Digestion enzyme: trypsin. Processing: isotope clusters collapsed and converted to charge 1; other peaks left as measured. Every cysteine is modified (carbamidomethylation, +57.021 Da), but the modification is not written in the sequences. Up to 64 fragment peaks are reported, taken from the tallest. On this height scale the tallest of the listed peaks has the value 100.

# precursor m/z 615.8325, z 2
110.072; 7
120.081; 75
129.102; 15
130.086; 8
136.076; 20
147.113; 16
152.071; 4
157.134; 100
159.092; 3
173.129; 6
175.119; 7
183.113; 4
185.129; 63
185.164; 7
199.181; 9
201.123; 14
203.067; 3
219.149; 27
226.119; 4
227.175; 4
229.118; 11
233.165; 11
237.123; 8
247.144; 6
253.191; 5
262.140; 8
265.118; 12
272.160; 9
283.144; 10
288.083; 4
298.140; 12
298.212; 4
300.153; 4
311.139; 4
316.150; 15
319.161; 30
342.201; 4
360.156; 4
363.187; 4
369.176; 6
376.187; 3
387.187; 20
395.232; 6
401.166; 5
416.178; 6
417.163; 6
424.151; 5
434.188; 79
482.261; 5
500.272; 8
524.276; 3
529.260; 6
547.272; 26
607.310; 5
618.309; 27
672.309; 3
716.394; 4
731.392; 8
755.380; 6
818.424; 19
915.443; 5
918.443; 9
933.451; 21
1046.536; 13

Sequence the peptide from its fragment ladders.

The 2+ precursor ion, m/z 615.8325, has neutral mass 1229.650 Da.

y series, C-terminal residue first, counted from water plus a proton (19.018):
y1 147.113: +128.095 = K
y2 262.140: +115.027 = D
y3 319.161: +57.021 = G
y4 434.188: +115.027 = a mass that would fit D
y5 547.272: +113.084 = L/I
y6 618.309: +71.037 = A
y7 731.392: +113.083 = L/I
y8 818.424: +87.032 = S
y9 933.451: +115.027 = D
y10 1046.536: +113.085 = L/I
Beyond the last y ion, up to the whole peptide (MH+): 184.12 = a gap, perhaps A + L/I

Reading the b ions from the N-terminus, with a proton (1.007) as the start:
b2 185.129: +184.122 = a gap, perhaps A + L/I
b3 298.212: +113.083 = L/I
b5 500.272: +202.060 = a gap, perhaps A + M, or D + S

Result: <gap 184.122>LDSLAL<gap 115.027>GDK, incomplete where a mass is shown. Each L may be isoleucine.

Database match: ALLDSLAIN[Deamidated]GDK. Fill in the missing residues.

The gap of 184.122 is AL, calculated 184.121.
The gap of 115.027 is N[Deamidated], calculated 115.027.
Peptide mass: 1229.650 Da (calculated).

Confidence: 0.99
Identified fragments: 147.113 y1; 262.140 y2; 319.161 y3; 434.188 y4; 547.272 y5; 618.309 y6; 731.392 y7; 818.424 y8; 933.451 y9; 1046.536 y10; 185.129 b2; 298.212 b3; 500.272 b5; 129.102 y1-H2O; 130.086 y1-NH3; 416.178 y4-H2O; 417.163 y4-NH3; 529.260 y5-H2O; 915.443 y9-H2O; 395.232 b4-H2O; 482.261 b5-H2O; 157.134 a2; 173.129 internal SL-CO; 183.113 internal SL-H2O; 199.181 internal LL-CO; 201.123 internal SL; 203.067 internal DS; 227.175 internal LL; 229.118 internal LD; 272.160 internal SLA; 288.083 internal N[Deamidated]GD; 298.140 internal LDS-H2O; 316.150 internal LDS; 342.201 internal LLD; 387.187 internal DSLA; 401.166 internal IN[Deamidated]GD